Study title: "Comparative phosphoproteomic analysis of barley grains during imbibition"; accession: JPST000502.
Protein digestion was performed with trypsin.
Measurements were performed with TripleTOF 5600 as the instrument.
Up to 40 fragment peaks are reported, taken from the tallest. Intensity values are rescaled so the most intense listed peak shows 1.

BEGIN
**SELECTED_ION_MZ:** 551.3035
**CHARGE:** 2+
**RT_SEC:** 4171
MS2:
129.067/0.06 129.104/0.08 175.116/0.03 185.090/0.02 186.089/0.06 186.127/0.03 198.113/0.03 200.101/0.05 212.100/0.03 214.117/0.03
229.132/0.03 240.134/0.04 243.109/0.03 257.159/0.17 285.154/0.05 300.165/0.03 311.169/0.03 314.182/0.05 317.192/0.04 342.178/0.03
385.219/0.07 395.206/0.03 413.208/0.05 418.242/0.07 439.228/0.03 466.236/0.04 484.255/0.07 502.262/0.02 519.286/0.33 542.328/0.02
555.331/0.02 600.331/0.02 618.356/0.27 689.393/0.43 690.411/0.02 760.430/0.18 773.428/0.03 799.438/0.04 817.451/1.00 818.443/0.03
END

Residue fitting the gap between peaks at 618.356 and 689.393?
Between the peaks lies a gap of 71.037, matching alanine (A), for which the residue mass is 71.037.

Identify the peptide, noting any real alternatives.
AGGVGAAVTTAAR (0.99)

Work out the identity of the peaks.
129.067 b(2) | 175.116 y(1) | 186.089 b(3) | 200.101 internal GAA | 214.117 internal GGV | 229.132 y(2)-NH3 | 257.159 a(4) | 285.154 b(4) | 300.165 y(3)-NH3 | 314.182 a(5) | 317.192 y(3) | 342.178 b(5) | 385.219 a(6) | 395.206 b(6)-H2O | 413.208 b(6) | 418.242 y(4) | 466.236 b(7)-H2O | 484.255 b(7) | 502.262 y(5)-NH3 | 519.286 y(5) | 618.356 y(6) | 689.393 y(7) | 760.430 y(8) | 799.438 y(9)-H2O | 817.451 y(9)

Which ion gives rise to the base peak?
At m/z 817.451: y(9), corresponding to the last 9 residues (GAAVTTAAR), charge 1+.

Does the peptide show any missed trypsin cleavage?
There are none.

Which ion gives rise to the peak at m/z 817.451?
Assignment for m/z 817.451: y(9), i.e. the last 9 residues (GAAVTTAAR), charge 1+.

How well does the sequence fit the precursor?
Calc. m/z 551.3042, error -1.2 ppm.